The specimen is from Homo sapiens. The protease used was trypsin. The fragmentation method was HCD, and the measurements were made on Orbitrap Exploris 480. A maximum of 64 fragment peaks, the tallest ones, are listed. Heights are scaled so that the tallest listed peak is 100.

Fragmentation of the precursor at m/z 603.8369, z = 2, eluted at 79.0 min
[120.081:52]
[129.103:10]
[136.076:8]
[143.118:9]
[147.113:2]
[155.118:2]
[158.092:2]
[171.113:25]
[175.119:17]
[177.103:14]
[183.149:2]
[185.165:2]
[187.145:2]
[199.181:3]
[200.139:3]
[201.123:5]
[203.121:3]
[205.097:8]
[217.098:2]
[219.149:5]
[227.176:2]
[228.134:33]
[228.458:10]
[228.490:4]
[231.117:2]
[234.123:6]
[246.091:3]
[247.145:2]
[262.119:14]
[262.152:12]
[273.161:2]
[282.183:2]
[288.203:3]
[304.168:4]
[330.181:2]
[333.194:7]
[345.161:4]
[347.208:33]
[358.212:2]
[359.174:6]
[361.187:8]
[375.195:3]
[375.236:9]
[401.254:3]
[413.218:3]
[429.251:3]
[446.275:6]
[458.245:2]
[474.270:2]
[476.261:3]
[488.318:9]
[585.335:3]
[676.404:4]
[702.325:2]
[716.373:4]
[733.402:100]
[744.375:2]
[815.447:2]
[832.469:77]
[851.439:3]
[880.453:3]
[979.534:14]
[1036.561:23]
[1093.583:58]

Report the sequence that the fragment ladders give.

Precursor m/z = 603.8369, charge = 2+, neutral mass = 1205.659 Da.

y ladder, read from the C-terminal end, beginning with water plus a proton (19.018):
y1 175.119: +156.101 = R
y2 262.152: +87.033 = S
y3 375.236: +113.084 = L/I
y4 488.318: +113.082 = L/I
y6 733.402: +245.084 = a gap (could be M + N, in either order)
y7 832.469: +99.067 = V
y8 979.534: +147.065 = F
y9 1036.561: +57.027 = G
y10 1093.583: +57.022 = G
Gap between the last y ion and the whole peptide (MH+): 113.08 = L/I

b ladder (N-terminus first), start = proton (1.007):
b2 171.113: +170.106 = a gap (could be A + V, or G + L/I, in either order)
b3 228.134: +57.021 = G
b5 474.270: +246.136 = a gap (could be F + V, in either order)

These singly charged ions give only part of the sequence: LGGFV<gap 245.084>LLSR. Leu and Ile weigh the same, so both are written L.

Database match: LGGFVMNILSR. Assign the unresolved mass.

245.084 Da is MN, whose residues add up to 245.083.
Whole peptide: calculated 1205.659 Da, measured 1205.659.

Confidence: 0.99
Assigned peaks:
| m/z | ion |
|---|---|
| 120.08 | immonium F |
| 143.12 | a2 |
| 158.09 | y1-NH3 |
| 171.11 | b2 |
| 175.12 | y1 |
| 177.10 | int. GF-CO |
| 199.18 | int. IL-CO |
| 200.14 | a3 |
| 201.12 | int. LS |
| 203.12 | int. VM-CO |
| 205.10 | int. GF |
| 219.15 | int. FV-CO |
| 227.18 | int. IL |
| 228.13 | b3 |
| 231.12 | int. VM |
| 246.09 | int. MN |
| 247.15 | int. FV |
| 262.12 | int. GGF |
| 262.15 | y2 |
| 304.17 | int. GFV |
| 345.16 | int. VMN |
| 358.21 | y3-NH3 |
| 359.17 | int. MNI |
| 361.19 | int. GGFV |
| 375.24 | y3 |
| 446.28 | a5 |
| 458.25 | int. VMNI |
| 474.27 | b5 |
| 488.32 | y4 |
| 585.34 | y5-NH3 |
| 702.33 | b7-NH3 |
| 716.37 | y6-NH3 |
| 733.40 | y6 |
| 815.45 | y7-NH3 |
| 832.47 | y7 |
| 979.53 | y8 |
| 1036.56 | y9 |
| 1093.58 | y10 |